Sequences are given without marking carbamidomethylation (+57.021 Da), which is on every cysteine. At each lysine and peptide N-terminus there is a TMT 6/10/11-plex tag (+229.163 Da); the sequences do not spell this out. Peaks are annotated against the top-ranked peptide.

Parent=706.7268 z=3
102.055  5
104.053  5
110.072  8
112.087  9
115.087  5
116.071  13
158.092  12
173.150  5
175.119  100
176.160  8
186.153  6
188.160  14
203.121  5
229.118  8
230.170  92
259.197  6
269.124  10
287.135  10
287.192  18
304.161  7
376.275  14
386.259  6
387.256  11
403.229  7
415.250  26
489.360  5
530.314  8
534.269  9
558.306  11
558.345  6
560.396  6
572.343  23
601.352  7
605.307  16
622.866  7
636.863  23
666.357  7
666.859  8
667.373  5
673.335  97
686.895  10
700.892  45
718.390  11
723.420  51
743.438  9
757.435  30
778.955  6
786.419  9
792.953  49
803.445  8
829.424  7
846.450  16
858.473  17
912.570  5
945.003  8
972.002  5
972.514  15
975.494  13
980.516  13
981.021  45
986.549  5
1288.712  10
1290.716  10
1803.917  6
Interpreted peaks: 102.055 [immonium E]; 104.053 [immonium M]; 112.087 [immonium R-17]; 158.092 [y1-17]; 175.119 [y1]; 229.118 [int(DL)]; 230.170 [whole tag]; 259.197 [a1]; 287.135 [y2-17]; 287.192 [b1]; 304.161 [y2]; 387.256 [a2]; 403.229 [y3]; 415.250 [b2]; 530.314 [a3]; 534.269 [y4]; 558.306 [b3]; 572.343 [b6^2]; 605.307 [y5]; 636.863 [b7^2]; 673.335 [b4]; 700.892 [b8^2]; 718.390 [y6]; 723.420 [y10^2]; 757.435 [b9^2]; 786.419 [b5]; 792.953 [b10^2]; 829.424 [y7-17]; 846.450 [y7]; 858.473 [b11^2]; 975.494 [y8]
Best candidate: GQE(me)DLKEQLAMVER
Confidence: probable
Calculated monoisotopic mass: 2117.1556 Da; Bond coverage: 13 of 13; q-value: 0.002; Measured neutral mass: 2117.159 Da; Order taken from the database: none

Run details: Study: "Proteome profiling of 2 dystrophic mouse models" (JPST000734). Organism(s): Mus musculus. Protein digestion was performed with trypsin. Fragment spectra were generated by HCD and measured on Q Exactive.